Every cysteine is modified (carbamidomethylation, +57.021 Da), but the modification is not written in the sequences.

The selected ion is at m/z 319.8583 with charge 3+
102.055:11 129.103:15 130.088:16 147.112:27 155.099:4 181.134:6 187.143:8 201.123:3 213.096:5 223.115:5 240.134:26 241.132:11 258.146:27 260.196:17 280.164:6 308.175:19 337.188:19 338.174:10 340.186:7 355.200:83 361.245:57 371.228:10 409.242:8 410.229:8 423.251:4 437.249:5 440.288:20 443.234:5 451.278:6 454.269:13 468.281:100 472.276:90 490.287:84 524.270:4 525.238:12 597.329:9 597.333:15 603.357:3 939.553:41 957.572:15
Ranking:
1) KEPLETLK, 0.99
Calculated monoisotopic mass: 956.5542 Da | Share of listed intensity explained: 74% | Measured neutral mass: 956.553 Da | Residues whose order the peaks leave open: K1-E2
Assigned peaks: Imm-E at 102.055, y1-H2O at 129.103, y1-NH3 at 130.088, y1 at 147.112, b2-H2O at 240.134, b2 at 258.146, y2 at 260.196, b3-H2O at 337.188, b3-NH3 at 338.174, int(EPL) at 340.186, b3 at 355.200, y3 at 361.245, a4 at 440.288, b4 at 468.281, y4-H2O at 472.276, y4 at 490.287, b5 at 597.329

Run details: The digestion used trypsin.